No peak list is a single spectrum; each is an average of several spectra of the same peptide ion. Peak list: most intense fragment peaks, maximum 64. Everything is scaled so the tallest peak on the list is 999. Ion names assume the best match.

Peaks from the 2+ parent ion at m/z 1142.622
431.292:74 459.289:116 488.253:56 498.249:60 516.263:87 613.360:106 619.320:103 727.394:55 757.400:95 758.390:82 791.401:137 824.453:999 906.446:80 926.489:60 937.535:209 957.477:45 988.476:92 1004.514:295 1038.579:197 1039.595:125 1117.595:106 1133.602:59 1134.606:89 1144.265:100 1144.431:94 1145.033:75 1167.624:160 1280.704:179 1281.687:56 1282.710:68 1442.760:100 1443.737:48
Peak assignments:
613.360 y5
727.394 y6
824.453 y7
937.535 y8
1038.579 y9
1167.624 y10
1280.704 y11
459.289 b4
619.320 b5
791.401 b7
1004.514 b9
1117.595 b10
1442.760 b13-H2O
1443.737 b13-NH3
431.292 a4
1133.602 p-H2O 2+
1039.595 y9 iso1
1281.687 y11 iso1
1282.710 y11 iso2
First choice: VLFVC(cam)TANVIETIPNPLLDR
Confidence: 0.99
Chemical formula: C103H170N26O30S | Monoisotopic mass: 2283.2297 Da | Cleavages seen: 10 of 19 | Stretches of unproven order: V1-V4, T6-A7, N8-V9, P16-R20

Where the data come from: This sample is of Zea mays origin. Fragmentation was done with CID.